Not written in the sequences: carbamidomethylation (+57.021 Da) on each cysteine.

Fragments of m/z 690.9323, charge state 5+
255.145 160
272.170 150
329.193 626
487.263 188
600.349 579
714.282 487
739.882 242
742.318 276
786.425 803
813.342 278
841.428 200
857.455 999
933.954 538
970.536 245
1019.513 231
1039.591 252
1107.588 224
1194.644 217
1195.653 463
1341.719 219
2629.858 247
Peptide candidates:
1. ANEFHDVNCEVVAVSVDSHFSHLAWINTPR (90%)
Formula: C152H224N44O47S
Calculated monoisotopic mass: 3449.6211 Da
Precursor error: +1.2 ppm
Bonds covered: 13 of 29
Species: Homo sapiens
Identified fragments:
- y2-NH3, 255.145
- y2, 272.170
- y4, 487.263
- y5, 600.349
- b6, 714.282
- y12^2+, 739.882
- y6, 786.425
- b7, 813.342
- y7, 857.455
- y16^2+, 933.954
- y8, 970.536
- y9, 1107.588
- y10, 1194.644
- y11, 1341.719

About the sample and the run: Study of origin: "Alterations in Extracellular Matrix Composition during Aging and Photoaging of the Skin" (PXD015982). Sample source (organism): Homo sapiens. Recorded for this sample: material: skin, hip; extract: cellular fraction (NaCl/CHAPS). Peptides were produced with trypsin as the protease. The data come from LTQ Orbitrap Velos.